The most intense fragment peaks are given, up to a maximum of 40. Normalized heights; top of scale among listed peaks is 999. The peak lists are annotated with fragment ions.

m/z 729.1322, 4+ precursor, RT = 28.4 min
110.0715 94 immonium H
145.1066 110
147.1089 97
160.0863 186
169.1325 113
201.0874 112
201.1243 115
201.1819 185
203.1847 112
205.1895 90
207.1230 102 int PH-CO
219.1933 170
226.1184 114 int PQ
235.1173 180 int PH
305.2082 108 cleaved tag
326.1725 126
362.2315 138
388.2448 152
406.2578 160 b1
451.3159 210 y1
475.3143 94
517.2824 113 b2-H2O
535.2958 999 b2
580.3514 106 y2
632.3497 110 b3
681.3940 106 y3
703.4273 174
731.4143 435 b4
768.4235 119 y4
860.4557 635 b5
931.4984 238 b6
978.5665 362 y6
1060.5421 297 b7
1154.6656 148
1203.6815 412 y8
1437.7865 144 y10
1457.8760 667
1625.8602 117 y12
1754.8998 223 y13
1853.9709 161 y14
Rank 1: [iTRAQ8plex]-TEPVEAEVESTPHPQPLSTEK[iTRAQ8plex]
Chance of being right: 0.99
Mods: an iTRAQ 8-plex tag on the N-terminus and an iTRAQ 8-plex tag on K21
Monoisotopic mass: 2912.5229 Da
Mass error: -7.9 ppm
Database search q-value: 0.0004
From protein: Band 4.1-like protein 3 (Epb41l3, Q9WV92)
Residues: 669-689
Species: Mus musculus

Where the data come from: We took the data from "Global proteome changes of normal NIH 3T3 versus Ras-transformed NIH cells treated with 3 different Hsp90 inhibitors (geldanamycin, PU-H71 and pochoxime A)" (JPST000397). Sample from Mus musculus. Conditions of this sample: material: cultured fibroblast cells; time: 24 h treatment; medium: DMEM with 10% fetal bovine serum; mixed in run: normal NIH-3T3 and Ras-transformed NIH-3T3 cells treated with vehicle (DMSO), geldanamycin, PU-H71 or pochoxime A. The protein sample was treated with trypsin for digestion. Acquired on TripleTOF 5600.